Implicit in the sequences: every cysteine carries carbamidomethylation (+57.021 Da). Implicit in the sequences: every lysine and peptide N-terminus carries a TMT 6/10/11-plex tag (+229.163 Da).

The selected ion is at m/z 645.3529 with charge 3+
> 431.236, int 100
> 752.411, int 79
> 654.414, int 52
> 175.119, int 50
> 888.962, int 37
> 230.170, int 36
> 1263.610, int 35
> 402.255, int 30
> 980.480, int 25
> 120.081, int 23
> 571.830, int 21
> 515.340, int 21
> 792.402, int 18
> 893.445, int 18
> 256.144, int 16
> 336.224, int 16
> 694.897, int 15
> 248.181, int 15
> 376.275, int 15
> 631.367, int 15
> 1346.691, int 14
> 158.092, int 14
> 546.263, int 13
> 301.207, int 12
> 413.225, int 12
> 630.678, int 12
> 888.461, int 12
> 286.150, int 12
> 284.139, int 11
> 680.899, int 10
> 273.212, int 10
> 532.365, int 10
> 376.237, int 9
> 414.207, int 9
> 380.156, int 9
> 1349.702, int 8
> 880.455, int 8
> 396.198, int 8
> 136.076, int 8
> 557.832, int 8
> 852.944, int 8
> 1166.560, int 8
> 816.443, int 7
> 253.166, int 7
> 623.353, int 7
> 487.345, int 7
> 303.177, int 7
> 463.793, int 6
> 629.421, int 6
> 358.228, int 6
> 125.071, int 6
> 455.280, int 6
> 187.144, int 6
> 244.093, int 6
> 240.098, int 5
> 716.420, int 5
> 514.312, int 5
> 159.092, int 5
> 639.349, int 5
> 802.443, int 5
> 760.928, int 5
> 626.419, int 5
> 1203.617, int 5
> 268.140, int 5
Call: ATIRPWSTFVDQQR
Chance of being right: 0.99
Could also be: nothing close
PTMs: only the fixed ones
Molecular formula: C84[13C]4H137N24[15N]O24
Calculated monoisotopic mass: 1933.0373 Da
Mass error: -0.2 ppm
Intensity explained: 71%
Taxon: Homo sapiens
Peak annotations:
> 431.236, int 100 y3
> 752.411, int 79 b11++
> 654.414, int 52 b4-NH3
> 175.119, int 50 y1
> 888.962, int 37 unassigned
> 230.170, int 36 tag ion
> 1263.610, int 35 y10
> 402.255, int 30 b2
> 980.480, int 25 y8
> 120.081, int 23 F immonium
> 571.830, int 21 b8++
> 515.340, int 21 b3
> 792.402, int 18 y6
> 893.445, int 18 y7
> 256.144, int 16 int. PW-CO
> 336.224, int 16 b4++
> 694.897, int 15 b10++
> 248.181, int 15 unassigned
> 376.275, int 15 unassigned
> 631.367, int 15 unassigned
> 1346.691, int 14 unassigned
> 158.092, int 14 y1-NH3
> 546.263, int 13 y4
> 301.207, int 12 b1
> 413.225, int 12 y3-H2O
> 630.678, int 12 unassigned
> 888.461, int 12 unassigned
> 286.150, int 12 y2-NH3
> 284.139, int 11 int. PW
> 680.899, int 10 unassigned
> 273.212, int 10 a1
> 532.365, int 10 unassigned
> 376.237, int 9 b5-NH3++
> 414.207, int 9 y3-NH3
> 380.156, int 9 unassigned
> 1349.702, int 8 unassigned
> 880.455, int 8 unassigned
> 396.198, int 8 unassigned
> 136.076, int 8 unassigned
> 557.832, int 8 unassigned
> 852.944, int 8 unassigned
> 1166.560, int 8 y9
> 816.443, int 7 b12++
> 253.166, int 7 unassigned
> 623.353, int 7 unassigned
> 487.345, int 7 a3
> 303.177, int 7 y2
> 463.793, int 6 unassigned
> 629.421, int 6 unassigned
> 358.228, int 6 unassigned
> 125.071, int 6 unassigned
> 455.280, int 6 unassigned
> 187.144, int 6 unassigned
> 244.093, int 6 int. DQ
> 240.098, int 5 unassigned
> 716.420, int 5 unassigned
> 514.312, int 5 unassigned
> 159.092, int 5 W immonium
> 639.349, int 5 p-H2O+++
> 802.443, int 5 unassigned
> 760.928, int 5 unassigned
> 626.419, int 5 unassigned
> 1203.617, int 5 unassigned
> 268.140, int 5 unassigned

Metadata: The sample was sourced from Homo sapiens. Sample conditions: material: lung tissue; clinical group: never-smoker lung adenocarcinoma without EGFR or ALK alteration; extract: tryptic peptides, high-pH reversed-phase fraction, global proteome; fraction: 14. Protease: trypsin. How were the spectra acquired? On Q Exactive, using HCD.